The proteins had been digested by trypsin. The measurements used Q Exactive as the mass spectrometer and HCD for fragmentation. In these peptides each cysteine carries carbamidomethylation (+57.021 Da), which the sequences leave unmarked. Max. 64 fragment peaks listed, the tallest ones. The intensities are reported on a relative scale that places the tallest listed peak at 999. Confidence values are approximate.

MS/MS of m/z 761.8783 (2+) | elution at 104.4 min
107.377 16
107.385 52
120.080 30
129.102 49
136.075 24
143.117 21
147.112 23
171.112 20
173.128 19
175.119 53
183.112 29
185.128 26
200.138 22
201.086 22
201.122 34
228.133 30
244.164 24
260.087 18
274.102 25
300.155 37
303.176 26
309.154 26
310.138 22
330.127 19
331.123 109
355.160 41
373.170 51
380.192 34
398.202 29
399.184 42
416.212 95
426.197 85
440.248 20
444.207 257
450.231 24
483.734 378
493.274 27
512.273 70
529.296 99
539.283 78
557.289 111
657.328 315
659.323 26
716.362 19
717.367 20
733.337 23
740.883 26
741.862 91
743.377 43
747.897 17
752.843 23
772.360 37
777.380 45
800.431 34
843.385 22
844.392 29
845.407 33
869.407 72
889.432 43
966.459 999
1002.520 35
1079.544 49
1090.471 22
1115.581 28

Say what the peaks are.
175.119: y1; 303.176: y2; 657.328: y5; 772.360: y6; 869.407: y7; 966.459: y8; 483.734: y8++; 1079.544: y9; 171.112: b2; 373.170: b4; 444.207: b5; 557.289: b6; 355.160: b4-H2O; 426.197: b5-H2O; 539.283: b6-H2O; 143.117: a2; 416.212: a5; 529.296: a6; 185.128: internal AL; 260.087: internal GSD; 274.102: internal SDA; 300.155: internal DAL; 310.138: internal PPD; 331.123: internal GSDA

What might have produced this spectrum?
IGSDALPPDPQEQR
Estimated probability: 0.99

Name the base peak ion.
What appears at m/z 966.459 is y8, namely the last 8 residues (PPDPQEQR), charge 1+.